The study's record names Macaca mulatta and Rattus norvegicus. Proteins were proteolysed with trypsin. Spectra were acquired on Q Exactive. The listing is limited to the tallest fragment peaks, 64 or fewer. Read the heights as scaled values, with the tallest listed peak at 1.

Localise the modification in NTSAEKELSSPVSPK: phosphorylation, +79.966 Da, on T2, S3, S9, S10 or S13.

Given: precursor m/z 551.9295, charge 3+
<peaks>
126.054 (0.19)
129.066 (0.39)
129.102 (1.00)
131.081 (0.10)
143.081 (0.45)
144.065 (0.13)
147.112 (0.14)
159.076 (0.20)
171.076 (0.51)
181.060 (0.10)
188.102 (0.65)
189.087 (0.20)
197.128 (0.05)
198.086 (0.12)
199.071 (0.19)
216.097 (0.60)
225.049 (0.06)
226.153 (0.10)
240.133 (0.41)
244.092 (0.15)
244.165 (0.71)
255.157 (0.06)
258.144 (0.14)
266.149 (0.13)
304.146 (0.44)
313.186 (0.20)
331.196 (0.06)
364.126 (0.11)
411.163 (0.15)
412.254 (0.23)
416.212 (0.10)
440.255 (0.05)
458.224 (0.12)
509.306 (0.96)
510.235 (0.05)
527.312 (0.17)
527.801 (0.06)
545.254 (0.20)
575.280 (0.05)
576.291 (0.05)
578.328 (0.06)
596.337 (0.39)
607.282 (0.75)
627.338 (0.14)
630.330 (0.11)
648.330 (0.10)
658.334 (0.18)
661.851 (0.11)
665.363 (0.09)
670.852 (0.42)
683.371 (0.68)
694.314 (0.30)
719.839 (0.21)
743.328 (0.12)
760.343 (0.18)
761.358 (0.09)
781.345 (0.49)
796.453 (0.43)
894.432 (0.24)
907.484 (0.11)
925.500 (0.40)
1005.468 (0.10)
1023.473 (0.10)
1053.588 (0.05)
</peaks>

The modification is located at S13, i.e. NTSAEKELSSPVS(ph)PK. The ion evidence from y5++ at 304.146, y3 at 411.163 and y5 at 607.282 matches a modified S13 and not a modification on S10. A modification at S13 accounts for y5++ at 304.146, y5 at 607.282 and y6 at 694.314, whereas one at S9 does not. Take y5++ at 304.146, y5 at 607.282 and y7 at 781.345: this evidence fits S13 and not S3.

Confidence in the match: 99%
Ions assigned: 147.11 y1; 244.17 y2; 411.16 y3; 510.24 y4; 607.28 y5; 304.15 y5++; 694.31 y6; 781.35 y7; 894.43 y8; 1023.47 y9; 576.29 y10++; 719.84 y13++; 216.10 b2; 760.34 b7; 129.10 y1-H2O; 226.15 y2-H2O; 313.19 y3-H3PO4; 412.25 y4-H3PO4; 509.31 y5-H3PO4; 255.16 y5-H3PO4++; 596.34 y6-H3PO4; 683.37 y7-H3PO4; 796.45 y8-H3PO4; 925.50 y9-H3PO4; 1005.47 y9-H2O; 1053.59 y10-H3PO4; 627.34 y12-H3PO4++; 670.85 y13-H3PO4++; 761.36 y14-H2O++; 198.09 b2-H2O; 199.07 b2-NH3; 188.10 a2; 131.08 internal SA-CO; 159.08 internal SA; 171.08 internal TS-H2O; 189.09 internal TS; 197.13 internal PV; 240.13 internal EK-H2O; 258.14 internal EK; 364.13 internal PVS(ph); 416.21 internal SAEK; 458.22 internal AEKE